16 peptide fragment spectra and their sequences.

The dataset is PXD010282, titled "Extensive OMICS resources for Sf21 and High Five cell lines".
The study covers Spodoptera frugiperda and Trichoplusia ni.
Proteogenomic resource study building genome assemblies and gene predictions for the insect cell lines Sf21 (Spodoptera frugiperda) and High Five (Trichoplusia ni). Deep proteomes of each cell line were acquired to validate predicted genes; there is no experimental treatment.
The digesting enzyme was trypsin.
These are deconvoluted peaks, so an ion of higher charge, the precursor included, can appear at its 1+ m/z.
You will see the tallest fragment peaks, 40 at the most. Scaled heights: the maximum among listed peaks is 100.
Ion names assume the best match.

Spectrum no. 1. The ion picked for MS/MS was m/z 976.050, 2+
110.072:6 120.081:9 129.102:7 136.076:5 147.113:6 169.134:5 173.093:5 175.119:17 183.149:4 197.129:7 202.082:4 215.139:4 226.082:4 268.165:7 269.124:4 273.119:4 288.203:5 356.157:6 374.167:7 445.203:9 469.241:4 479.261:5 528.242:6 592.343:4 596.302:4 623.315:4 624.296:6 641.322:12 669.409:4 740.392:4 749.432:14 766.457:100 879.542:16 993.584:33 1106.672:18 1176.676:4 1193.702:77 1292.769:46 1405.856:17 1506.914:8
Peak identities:
m/z 175.119: y(1)
m/z 288.203: y(2)
m/z 669.409: y(6)
m/z 766.457: y(7)
m/z 879.542: y(8)
m/z 993.584: y(9)
m/z 1106.672: y(10)
m/z 1193.702: y(11)
m/z 1292.769: y(12)
m/z 1405.856: y(13)
m/z 1506.914: y(14)
m/z 173.093: b(2)
m/z 374.167: b(4)
m/z 445.203: b(5)
m/z 749.432: y(7)-17
m/z 1176.676: y(11)-17
m/z 356.157: b(4)-18
m/z 528.242: b(6)-18
m/z 641.322: b(7)-18
m/z 740.392: b(8)-18
m/z 197.129: internal TL-18
m/z 202.082: internal SN
m/z 215.139: internal TL
m/z 273.119: internal SNA
m/z 479.261: internal PPNAV
m/z 592.343: internal PPNAVL
Likeliest peptide: ATSNATLVSLNLPPNAVLR, high, 99%
Observed mass: 1950.085 Da

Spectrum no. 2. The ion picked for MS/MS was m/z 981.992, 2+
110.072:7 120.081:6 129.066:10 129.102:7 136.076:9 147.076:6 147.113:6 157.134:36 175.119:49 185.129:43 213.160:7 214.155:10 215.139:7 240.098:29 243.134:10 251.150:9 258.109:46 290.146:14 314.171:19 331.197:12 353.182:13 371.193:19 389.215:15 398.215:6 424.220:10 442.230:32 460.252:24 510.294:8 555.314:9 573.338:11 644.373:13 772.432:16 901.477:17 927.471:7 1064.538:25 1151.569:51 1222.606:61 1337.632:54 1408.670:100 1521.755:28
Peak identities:
m/z 175.119: y(1)
m/z 290.146: y(2)
m/z 389.215: y(3)
m/z 460.252: y(4)
m/z 573.338: y(5)
m/z 644.373: y(6)
m/z 772.432: y(7)
m/z 901.477: y(8)
m/z 1064.538: y(9)
m/z 1151.569: y(10)
m/z 1222.606: y(11)
m/z 1337.632: y(12)
m/z 1408.670: y(13)
m/z 1521.755: y(14)
m/z 185.129: b(2)
m/z 314.171: b(3)
m/z 442.230: b(4)
m/z 555.314: b(5)
m/z 424.220: b(4)-18
m/z 157.134: a(2)
m/z 215.139: internal LE-28
m/z 240.098: internal EQ-18
m/z 243.134: internal LE
m/z 258.109: internal EQ
m/z 353.182: internal LEQ-18
m/z 371.193: internal LEQ
m/z 136.076: immonium Y
Likeliest peptide: ALEQIADASYEQALAVDR, high, 99%
Observed mass: 1961.969 Da

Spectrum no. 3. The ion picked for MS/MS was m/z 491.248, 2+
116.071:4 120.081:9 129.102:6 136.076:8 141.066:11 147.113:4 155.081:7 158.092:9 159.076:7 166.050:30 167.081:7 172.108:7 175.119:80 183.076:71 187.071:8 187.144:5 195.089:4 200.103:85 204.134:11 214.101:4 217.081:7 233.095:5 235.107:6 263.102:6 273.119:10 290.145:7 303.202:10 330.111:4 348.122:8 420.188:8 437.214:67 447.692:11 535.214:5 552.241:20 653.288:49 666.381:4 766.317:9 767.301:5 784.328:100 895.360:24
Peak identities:
m/z 147.113: y(1)
m/z 204.134: y(2)
m/z 303.202: y(3)
m/z 666.381: y(6)
m/z 187.071: b(2)
m/z 129.102: y(1)-18
m/z 159.076: a(2)
m/z 136.076: immonium Y
Likeliest peptide: ADESYIVGK, fairly high, 90%
Observed mass: 980.481 Da

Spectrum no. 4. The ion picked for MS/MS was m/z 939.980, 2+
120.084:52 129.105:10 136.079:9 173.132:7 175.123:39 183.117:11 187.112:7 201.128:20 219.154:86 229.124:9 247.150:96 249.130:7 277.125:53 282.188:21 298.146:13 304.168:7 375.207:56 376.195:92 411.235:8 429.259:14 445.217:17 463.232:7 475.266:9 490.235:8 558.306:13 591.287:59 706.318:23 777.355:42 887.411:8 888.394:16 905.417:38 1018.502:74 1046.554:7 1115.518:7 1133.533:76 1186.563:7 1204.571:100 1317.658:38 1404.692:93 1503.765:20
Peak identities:
m/z 475.266: y(4)
m/z 1018.502: b(8)
m/z 1133.533: b(9)
m/z 1204.571: b(10)
m/z 1317.658: b(11)
m/z 1404.692: b(12)
m/z 1115.518: b(9)-18
m/z 1186.563: b(10)-18
Likeliest peptide: ILYRGDHYDAISNVSR, fairly high, 90%
Observed mass: 1877.945 Da

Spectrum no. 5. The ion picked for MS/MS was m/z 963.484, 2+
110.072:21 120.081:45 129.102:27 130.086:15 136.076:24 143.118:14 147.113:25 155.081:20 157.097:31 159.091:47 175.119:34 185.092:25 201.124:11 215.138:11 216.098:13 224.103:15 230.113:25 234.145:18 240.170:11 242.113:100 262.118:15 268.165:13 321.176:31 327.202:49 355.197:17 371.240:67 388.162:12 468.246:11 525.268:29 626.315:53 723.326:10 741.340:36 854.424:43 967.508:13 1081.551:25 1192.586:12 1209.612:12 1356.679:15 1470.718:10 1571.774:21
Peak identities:
m/z 147.113: y(1)
m/z 234.145: y(2)
m/z 321.176: y(3)
m/z 468.246: y(4)
m/z 525.268: y(5)
m/z 626.315: y(6)
m/z 741.340: y(7)
m/z 854.424: y(8)
m/z 967.508: y(9)
m/z 1081.551: y(10)
m/z 1209.612: y(11)
m/z 1356.679: y(12)
m/z 1470.718: y(13)
m/z 1571.774: y(14)
m/z 185.092: b(2)
m/z 242.113: b(3)
m/z 355.197: b(4)
m/z 129.102: y(1)-18
m/z 130.086: y(1)-17
m/z 723.326: y(7)-18
m/z 1192.586: y(11)-17
m/z 224.103: b(3)-18
m/z 157.097: a(2)
m/z 327.202: a(4)
m/z 155.081: internal PG
m/z 215.138: internal IT
m/z 216.098: internal TN
m/z 262.118: internal NF
m/z 268.165: internal PGI
m/z 120.081: immonium F
Likeliest peptide: SPGITNFQNILDTGFSSK, high, 99%
Observed mass: 1924.953 Da

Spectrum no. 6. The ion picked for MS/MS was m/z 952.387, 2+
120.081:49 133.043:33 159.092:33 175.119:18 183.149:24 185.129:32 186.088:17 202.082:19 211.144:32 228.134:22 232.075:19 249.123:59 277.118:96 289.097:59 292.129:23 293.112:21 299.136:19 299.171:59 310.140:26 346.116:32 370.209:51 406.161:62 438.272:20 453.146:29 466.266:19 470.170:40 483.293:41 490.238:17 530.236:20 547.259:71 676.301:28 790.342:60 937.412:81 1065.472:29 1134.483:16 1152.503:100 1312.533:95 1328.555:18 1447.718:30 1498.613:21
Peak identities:
m/z 175.119: y(1)
m/z 490.238: y(6)
m/z 547.259: y(7)
m/z 676.301: y(8)
m/z 790.342: y(9)
m/z 937.412: y(10)
m/z 1065.472: y(11)
m/z 1152.503: y(12)
m/z 1312.533: y(13)
m/z 1498.613: y(14)
m/z 277.118: b(2)
m/z 406.161: b(3)
m/z 530.236: y(7)-17
m/z 1134.483: y(12)-18
m/z 249.123: a(2)
m/z 202.082: internal GGS
m/z 120.081: immonium F
m/z 133.043: immonium C(cam)
m/z 159.092: immonium W
Likeliest peptide: FEEWC[Carbamidomethyl]SQFNEGGGGGSR, high, 99%
Observed mass: 1902.759 Da

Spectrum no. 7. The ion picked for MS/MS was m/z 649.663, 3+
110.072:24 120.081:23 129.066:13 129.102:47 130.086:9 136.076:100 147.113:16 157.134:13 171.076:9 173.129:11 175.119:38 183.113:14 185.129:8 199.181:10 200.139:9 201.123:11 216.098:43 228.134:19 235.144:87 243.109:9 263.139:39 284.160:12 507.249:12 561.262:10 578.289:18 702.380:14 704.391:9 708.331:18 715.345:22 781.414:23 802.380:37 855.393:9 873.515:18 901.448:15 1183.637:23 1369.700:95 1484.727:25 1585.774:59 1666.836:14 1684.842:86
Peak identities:
m/z 175.119: y(1)
m/z 1183.637: y(10)
m/z 1369.700: y(12)
m/z 1484.727: y(13)
m/z 1585.774: y(14)
m/z 1684.842: y(15)
m/z 263.139: b(2)
m/z 781.414: y(6)-17
m/z 1666.836: y(15)-18
m/z 235.144: a(2)
m/z 173.129: internal VT-28
m/z 183.113: internal VT-18
m/z 201.123: internal VT
m/z 216.098: internal NT
m/z 136.076: immonium Y
Likeliest peptide: YVVTDGEGNTLPC[Carbamidomethyl]PLRR, fairly high, 90%
Observed mass: 1945.967 Da

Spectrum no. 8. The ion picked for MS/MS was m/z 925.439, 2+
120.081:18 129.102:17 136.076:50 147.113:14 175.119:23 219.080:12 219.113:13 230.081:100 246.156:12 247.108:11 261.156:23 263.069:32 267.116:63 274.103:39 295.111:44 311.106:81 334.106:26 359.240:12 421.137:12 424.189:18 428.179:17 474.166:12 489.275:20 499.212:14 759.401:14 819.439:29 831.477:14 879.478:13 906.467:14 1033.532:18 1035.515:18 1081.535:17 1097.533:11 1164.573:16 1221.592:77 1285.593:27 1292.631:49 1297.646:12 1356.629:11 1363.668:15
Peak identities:
m/z 147.113: y(1)
m/z 261.156: y(2)
m/z 759.401: y(7)
m/z 906.467: y(8)
m/z 1035.515: y(9)
m/z 1297.646: y(11)
m/z 311.106: b(2)
m/z 424.189: b(3)
m/z 129.102: y(1)-18
m/z 247.108: b(2)-64
m/z 120.081: immonium F
m/z 136.076: immonium Y
Likeliest peptide: YM[Oxidation]IEYVEFGNVEVNK, high, 99%
Observed mass: 1848.863 Da

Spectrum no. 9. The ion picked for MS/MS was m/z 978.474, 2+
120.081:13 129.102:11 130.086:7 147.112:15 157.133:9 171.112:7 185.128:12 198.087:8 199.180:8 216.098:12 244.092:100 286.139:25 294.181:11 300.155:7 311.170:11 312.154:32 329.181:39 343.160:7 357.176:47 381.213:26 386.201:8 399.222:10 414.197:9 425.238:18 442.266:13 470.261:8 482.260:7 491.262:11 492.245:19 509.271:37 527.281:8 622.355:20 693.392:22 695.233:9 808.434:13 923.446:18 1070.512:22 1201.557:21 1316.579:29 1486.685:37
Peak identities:
m/z 147.112: y(1)
m/z 294.181: y(2)
m/z 381.213: y(3)
m/z 509.271: y(4)
m/z 622.355: y(5)
m/z 693.392: y(6)
m/z 923.446: y(8)
m/z 1070.512: y(9)
m/z 1201.557: y(10)
m/z 1316.579: y(11)
m/z 1486.685: y(13)
m/z 244.092: b(3)
m/z 357.176: b(4)
m/z 470.261: b(5)
m/z 527.281: b(6)
m/z 129.102: y(1)-18
m/z 130.086: y(1)-17
m/z 491.262: y(4)-18
m/z 492.245: y(4)-17
m/z 216.098: a(3)
m/z 329.181: a(4)
m/z 442.266: a(5)
m/z 157.133: internal AL-28
m/z 171.112: internal LG
m/z 185.128: internal AL
m/z 286.139: internal GLD
m/z 300.155: internal DAL
m/z 399.222: internal LGLD
m/z 120.081: immonium F
Likeliest peptide: GDALLGLDMFDDAIQSFK, high, 99%
Observed mass: 1954.933 Da

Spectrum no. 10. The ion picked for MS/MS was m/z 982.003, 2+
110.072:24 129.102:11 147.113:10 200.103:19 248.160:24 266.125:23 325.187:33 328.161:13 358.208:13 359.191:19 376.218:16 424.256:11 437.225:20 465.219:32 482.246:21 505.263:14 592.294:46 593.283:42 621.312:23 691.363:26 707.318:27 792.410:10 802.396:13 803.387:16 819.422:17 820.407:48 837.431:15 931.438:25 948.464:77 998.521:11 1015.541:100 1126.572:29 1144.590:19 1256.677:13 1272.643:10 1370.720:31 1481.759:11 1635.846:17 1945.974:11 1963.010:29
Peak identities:
m/z 147.113: y(1)
m/z 248.160: y(2)
m/z 376.218: y(3)
m/z 505.263: y(4)
m/z 592.294: y(5)
m/z 691.363: y(6)
m/z 819.422: y(7)
m/z 1015.541: y(9)
m/z 1256.677: y(11)
m/z 1370.720: y(12)
m/z 1635.846: y(14)
m/z 200.103: b(2)
m/z 328.161: b(3)
m/z 465.219: b(4)
m/z 593.283: b(5)
m/z 707.318: b(6)
m/z 820.407: b(7)
m/z 948.464: b(8)
m/z 1144.590: b(10)
m/z 1272.643: b(11)
m/z 129.102: y(1)-18
m/z 358.208: y(3)-18
m/z 359.191: y(3)-17
m/z 998.521: y(9)-17
m/z 1481.759: y(13)-17
m/z 802.396: b(7)-18
m/z 803.387: b(7)-17
m/z 931.438: b(8)-17
m/z 1126.572: b(10)-18
m/z 437.225: a(4)
m/z 792.410: a(7)
m/z 1963.010: p
m/z 266.125: internal QH
m/z 325.187: internal QPV
m/z 424.256: internal PVQV
m/z 110.072: immonium H
Likeliest peptide: AQQHQNLQPVQVSEQTK, high, 99%
Observed mass: 1961.991 Da

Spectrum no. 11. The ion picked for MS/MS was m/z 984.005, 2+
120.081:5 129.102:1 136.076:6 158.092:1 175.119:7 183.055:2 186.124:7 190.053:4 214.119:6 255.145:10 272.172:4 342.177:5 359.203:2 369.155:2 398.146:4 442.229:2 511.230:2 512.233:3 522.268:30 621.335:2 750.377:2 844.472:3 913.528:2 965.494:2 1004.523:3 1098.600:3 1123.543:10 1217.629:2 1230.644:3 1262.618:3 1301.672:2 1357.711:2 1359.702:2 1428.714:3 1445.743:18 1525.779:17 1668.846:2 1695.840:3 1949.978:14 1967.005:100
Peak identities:
m/z 175.119: y(1)
m/z 272.172: y(2)
m/z 522.268: y(4)
m/z 750.377: y(6)
m/z 1123.543: y(9)
m/z 1525.779: y(12)
m/z 214.119: b(2)
m/z 442.229: b(4)
m/z 844.472: b(7)
m/z 1217.629: b(10)
m/z 1445.743: b(12)
m/z 1695.840: b(14)
m/z 158.092: y(1)-17
m/z 255.145: y(2)-17
m/z 1262.618: y(10)-17
m/z 1428.714: b(12)-17
m/z 186.124: a(2)
m/z 1967.005: p
m/z 120.081: immonium F
m/z 136.076: immonium Y
Likeliest peptide: NVLDFVRPFEIDSYPR, fairly high, 85%
Observed mass: 1965.995 Da

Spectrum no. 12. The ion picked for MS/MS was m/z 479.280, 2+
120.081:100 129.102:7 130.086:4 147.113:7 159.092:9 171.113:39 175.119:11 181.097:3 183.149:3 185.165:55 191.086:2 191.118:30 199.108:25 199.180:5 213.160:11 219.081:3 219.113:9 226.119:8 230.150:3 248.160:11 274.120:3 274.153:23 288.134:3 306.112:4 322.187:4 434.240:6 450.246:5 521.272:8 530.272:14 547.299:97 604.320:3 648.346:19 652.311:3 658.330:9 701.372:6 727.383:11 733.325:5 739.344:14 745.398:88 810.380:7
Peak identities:
m/z 175.119: y(1)
m/z 322.187: y(2)
m/z 450.246: y(3)
m/z 547.299: y(4)
m/z 274.153: y(4)(2+)
m/z 648.346: y(5)
m/z 745.398: y(6)
m/z 213.160: b(2)
m/z 530.272: y(4)-17
m/z 727.383: y(6)-18
m/z 185.165: a(2)
m/z 171.113: internal PT-28
m/z 181.097: internal PT-18
m/z 199.108: internal PT
m/z 226.119: internal PQ
m/z 120.081: immonium F
Likeliest peptide: VLPTPQFR, high, 99%
Observed mass: 956.545 Da

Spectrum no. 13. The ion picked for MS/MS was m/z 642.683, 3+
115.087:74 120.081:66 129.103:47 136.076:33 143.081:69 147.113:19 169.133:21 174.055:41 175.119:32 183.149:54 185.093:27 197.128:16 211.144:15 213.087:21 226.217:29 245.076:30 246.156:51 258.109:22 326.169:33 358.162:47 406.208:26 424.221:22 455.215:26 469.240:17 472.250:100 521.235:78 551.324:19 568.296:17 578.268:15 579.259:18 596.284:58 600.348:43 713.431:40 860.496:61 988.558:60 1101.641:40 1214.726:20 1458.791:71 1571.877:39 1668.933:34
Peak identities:
m/z 175.119: y(1)
m/z 246.156: y(2)
m/z 472.250: y(4)
m/z 600.348: y(5)
m/z 713.431: y(6)
m/z 860.496: y(7)
m/z 988.558: y(8)
m/z 1101.641: y(9)
m/z 551.324: y(9)(2+)
m/z 1214.726: y(10)
m/z 1458.791: y(12)
m/z 1571.877: y(13)
m/z 1668.933: y(14)
m/z 143.081: b(2)
m/z 258.109: b(3)
m/z 115.087: a(2)
m/z 183.149: internal PL-28
m/z 185.093: internal DP-28
m/z 211.144: internal PL
m/z 213.087: internal DP
m/z 245.076: internal DE
m/z 326.169: internal DPL
m/z 358.162: internal LDE
m/z 455.215: internal PLDE
m/z 568.296: internal PLDEL
m/z 120.081: immonium F
Likeliest peptide: AADPLDELLQFLKPEAR, high, 99%
Observed mass: 1925.027 Da

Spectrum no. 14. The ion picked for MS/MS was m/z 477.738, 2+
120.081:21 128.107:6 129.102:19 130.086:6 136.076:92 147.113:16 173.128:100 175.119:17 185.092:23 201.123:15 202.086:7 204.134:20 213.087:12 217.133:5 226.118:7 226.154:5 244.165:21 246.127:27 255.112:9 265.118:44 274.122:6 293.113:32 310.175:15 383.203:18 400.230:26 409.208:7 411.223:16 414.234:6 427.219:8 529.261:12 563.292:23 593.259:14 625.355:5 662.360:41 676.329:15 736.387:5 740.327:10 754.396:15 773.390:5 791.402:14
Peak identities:
m/z 175.119: y(1)
m/z 400.230: y(3)
m/z 563.292: y(4)
m/z 662.360: y(5)
m/z 791.402: y(6)
m/z 293.113: b(2)
m/z 383.203: y(3)-17
m/z 773.390: y(6)-18
m/z 265.118: a(2)
m/z 226.118: internal PQ
m/z 136.076: immonium Y
Likeliest peptide: YEVYPQR, high, 99%
Observed mass: 953.461 Da

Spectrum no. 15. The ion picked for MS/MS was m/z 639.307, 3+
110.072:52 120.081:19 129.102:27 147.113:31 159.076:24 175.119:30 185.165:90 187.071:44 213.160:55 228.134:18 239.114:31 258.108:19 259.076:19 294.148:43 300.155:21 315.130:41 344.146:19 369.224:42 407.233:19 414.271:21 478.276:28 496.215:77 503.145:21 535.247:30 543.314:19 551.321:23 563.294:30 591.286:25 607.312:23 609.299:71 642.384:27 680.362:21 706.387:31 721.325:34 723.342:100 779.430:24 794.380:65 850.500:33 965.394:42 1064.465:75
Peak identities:
m/z 147.113: y(1)
m/z 294.148: y(2)
m/z 407.233: y(3)
m/z 607.312: y(5)
m/z 706.387: y(6)
m/z 239.114: b(2)
m/z 496.215: b(5)
m/z 609.299: b(6)
m/z 723.342: b(7)
m/z 794.380: b(8)
m/z 129.102: y(1)-18
m/z 414.271: y(4)-64
m/z 543.314: y(5)-64
m/z 642.384: y(6)-64
m/z 591.286: b(6)-18
m/z 1064.465: b(11)-17
m/z 159.076: internal GE-28
m/z 187.071: internal GE
m/z 228.134: internal LN
m/z 258.108: internal AGE
m/z 300.155: internal GEL
m/z 110.072: immonium H
Likeliest peptide: HTAGELNAADTEVEALM[Oxidation]K, high, 99%
Observed mass: 1914.899 Da

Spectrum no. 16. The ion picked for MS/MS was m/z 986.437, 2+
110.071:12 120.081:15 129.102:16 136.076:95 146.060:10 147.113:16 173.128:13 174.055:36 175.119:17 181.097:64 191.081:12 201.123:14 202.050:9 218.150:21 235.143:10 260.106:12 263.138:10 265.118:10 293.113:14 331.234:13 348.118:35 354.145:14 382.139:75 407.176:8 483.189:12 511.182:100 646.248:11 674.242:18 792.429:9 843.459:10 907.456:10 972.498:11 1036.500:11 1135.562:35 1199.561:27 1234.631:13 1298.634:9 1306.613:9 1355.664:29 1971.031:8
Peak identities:
m/z 175.119: y(1)
m/z 1306.613: y(12)
m/z 260.106: b(2)
m/z 407.176: b(3)
m/z 120.081: immonium F
m/z 136.076: immonium Y
Likeliest peptide: VC[Carbamidomethyl]FVC[Carbamidomethyl]GGAGFSEYYTVR, fairly high, 90%
Observed mass: 1970.859 Da